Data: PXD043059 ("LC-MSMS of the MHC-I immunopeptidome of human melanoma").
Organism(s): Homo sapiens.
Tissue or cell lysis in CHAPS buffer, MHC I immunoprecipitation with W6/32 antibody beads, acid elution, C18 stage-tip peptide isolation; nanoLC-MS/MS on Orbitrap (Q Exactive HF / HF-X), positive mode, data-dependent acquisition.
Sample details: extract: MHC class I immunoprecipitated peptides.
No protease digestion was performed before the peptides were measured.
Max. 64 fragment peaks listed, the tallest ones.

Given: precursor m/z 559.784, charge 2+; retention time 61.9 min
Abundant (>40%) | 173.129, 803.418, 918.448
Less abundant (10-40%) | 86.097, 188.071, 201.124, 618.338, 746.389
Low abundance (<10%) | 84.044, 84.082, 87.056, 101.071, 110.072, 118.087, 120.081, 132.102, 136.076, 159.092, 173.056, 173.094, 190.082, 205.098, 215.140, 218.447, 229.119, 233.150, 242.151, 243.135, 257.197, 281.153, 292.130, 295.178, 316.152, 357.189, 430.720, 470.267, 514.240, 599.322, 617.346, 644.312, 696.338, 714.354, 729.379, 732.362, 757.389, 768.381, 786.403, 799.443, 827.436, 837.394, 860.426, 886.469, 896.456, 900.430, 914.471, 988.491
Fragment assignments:
mz,ion
205.098,y1
292.130,y2
618.338,y5
803.418,y7
918.448,y8
201.124,b2
316.152,b3
714.354,b7
827.436,b8
914.471,b9
900.430,y8-H2O
696.338,b7-H2O
896.456,b9-H2O
173.129,a2
799.443,a8
173.056,DG internal
229.119,LD internal
84.044,imm(Q-NH3)
86.097,imm(L/I)
101.071,imm(Q)
159.092,imm(W)
Likeliest peptide: SLDGQGRLSW (almost certain, 99%)
Modifications: none; Formula: C48H75N15O16; Theoretical neutral mass: 1117.5516 Da; Explained intensity: 78%; Bonds covered: 6 of 9; Protein match: Tetratricopeptide repeat protein 4 (TTC4, O95801); Protein positions: 267-276; Organism: Homo sapiens; Order not shown by the fragments: S1-L2, G4-Q5, G6-R7